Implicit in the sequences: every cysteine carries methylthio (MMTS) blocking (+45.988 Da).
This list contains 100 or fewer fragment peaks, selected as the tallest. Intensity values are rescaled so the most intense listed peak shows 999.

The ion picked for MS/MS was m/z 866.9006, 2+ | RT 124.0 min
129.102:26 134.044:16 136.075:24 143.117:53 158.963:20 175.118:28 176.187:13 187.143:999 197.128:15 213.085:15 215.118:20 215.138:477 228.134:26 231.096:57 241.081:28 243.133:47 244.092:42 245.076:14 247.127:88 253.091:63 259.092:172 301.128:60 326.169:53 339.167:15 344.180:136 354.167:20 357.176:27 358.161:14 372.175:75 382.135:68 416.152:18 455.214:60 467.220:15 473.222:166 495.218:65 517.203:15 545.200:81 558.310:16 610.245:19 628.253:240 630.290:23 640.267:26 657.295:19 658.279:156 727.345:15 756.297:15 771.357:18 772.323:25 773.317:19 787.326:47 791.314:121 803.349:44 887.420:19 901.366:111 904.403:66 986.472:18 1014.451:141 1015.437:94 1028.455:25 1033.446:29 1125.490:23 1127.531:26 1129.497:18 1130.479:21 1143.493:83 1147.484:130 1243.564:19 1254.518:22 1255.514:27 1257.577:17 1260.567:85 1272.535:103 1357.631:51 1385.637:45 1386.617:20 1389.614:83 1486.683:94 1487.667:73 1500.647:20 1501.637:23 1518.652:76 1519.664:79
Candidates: {"TLEEINELYHDEID": "very high"}
Mods: none; Formula: C75H113N17O30; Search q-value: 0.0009; Source protein: Inorganic phosphate transporter PHO84 (PHO84, P25297); Neutral mass: 1731.787 Da; Specificity: one end was not made by the enzyme; Residues the ladder does not order: T1-L2, H10-D11
Assignments:
134.044	y1
247.127	y2
628.253	y5
791.314	y6
904.403	y7
1033.446	y8
1147.484	y9
1260.567	y10
1389.614	y11
1518.652	y12
215.138	b2
344.180	b3
473.222	b4
1357.631	b11
358.161	y3-H2O
610.245	y5-H2O
1015.437	y8-H2O
1500.647	y12-H2O
1501.637	y12-NH3
197.128	b2-H2O
326.169	b3-H2O
455.214	b4-H2O
187.143	a2
228.134	internal IN
231.096	internal EE-CO
241.081	internal EE-H2O
243.133	internal LE
244.092	internal NE
245.076	internal DE
253.091	internal HD
259.092	internal EE
301.128	internal YH
339.167	internal EIN-H2O
354.167	internal LEE-H2O
357.176	internal EIN
372.175	internal LEE
382.135	internal HDE
416.152	internal YHD
495.218	internal HDEI
545.200	internal YHDE
136.075	imm. Y
1519.664	y12 iso1

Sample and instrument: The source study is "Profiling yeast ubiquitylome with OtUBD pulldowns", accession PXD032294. The sample material stems from Saccharomyces cerevisiae. The protein sample was treated with trypsin for digestion. Measured on Q Exactive.